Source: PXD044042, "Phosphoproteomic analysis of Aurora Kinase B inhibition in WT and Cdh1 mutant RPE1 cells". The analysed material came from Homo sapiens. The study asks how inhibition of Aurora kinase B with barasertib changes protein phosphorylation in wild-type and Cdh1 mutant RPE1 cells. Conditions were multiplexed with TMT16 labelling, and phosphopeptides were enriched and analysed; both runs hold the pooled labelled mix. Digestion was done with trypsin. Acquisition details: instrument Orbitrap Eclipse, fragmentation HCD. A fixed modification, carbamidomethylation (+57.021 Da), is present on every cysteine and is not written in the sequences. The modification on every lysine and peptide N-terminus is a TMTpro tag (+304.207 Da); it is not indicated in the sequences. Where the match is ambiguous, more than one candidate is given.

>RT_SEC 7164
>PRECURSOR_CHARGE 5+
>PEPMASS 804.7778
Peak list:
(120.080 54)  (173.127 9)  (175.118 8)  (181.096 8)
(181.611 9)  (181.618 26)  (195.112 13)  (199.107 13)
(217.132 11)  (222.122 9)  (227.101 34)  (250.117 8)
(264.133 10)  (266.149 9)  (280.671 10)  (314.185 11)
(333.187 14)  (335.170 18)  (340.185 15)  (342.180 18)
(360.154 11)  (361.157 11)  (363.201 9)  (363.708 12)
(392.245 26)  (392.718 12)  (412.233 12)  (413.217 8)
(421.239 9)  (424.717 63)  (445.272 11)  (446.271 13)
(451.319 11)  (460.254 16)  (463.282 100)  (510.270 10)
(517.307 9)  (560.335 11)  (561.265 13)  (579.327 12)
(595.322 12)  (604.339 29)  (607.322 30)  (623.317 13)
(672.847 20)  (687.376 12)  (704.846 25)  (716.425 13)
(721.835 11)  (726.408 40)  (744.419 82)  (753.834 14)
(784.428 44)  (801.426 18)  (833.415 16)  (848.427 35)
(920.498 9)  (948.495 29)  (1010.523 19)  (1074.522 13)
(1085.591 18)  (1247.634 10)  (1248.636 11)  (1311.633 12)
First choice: SAPPSPPFPPPPAFPELAACT(+79.97)PPAS(+79.97)PEPM(+15.99)SALASR
Match confidence: 90%
Chemical formula: C169[13C]7H270N40[15N]2O57P2S2
Error: -2.1 ppm
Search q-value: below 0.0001
Neutral mass: 4018.853 Da
What each peak is:
- Imm-F, 120.080
- y1, 175.118
- internal PP, 195.112
- internal PE-CO, 199.107
- internal PE, 227.101
- internal APP, 266.149
- y3, 333.187
- internal PEL, 340.185
- internal PPF, 342.180
- internal PPPA, 363.201
- b1, 392.245
- y8-CH4SO++, 392.718
- internal PPAF, 413.217
- y8++, 424.717
- b2-H2O, 445.272
- y4, 446.271
- internal PPPPA, 460.254
- b2, 463.282
- internal PPPAF, 510.270
- y5, 517.307
- b3, 560.335
- y6, 604.339
- internal PPPPAF, 607.322
- internal PPSPPF, 623.317
- y7-CH4SO, 687.376
- y14-H3PO4++, 704.846
- a5, 716.425
- y14-CH4SO++, 721.835
- b5-H2O, 726.408
- b5, 744.419
- y14++, 753.834
- y8-CH4SO, 784.428
- y8, 848.427
- y10-CH4SO, 1010.523
- y10, 1074.522
- b8, 1085.591
- y13-H3PO4, 1311.633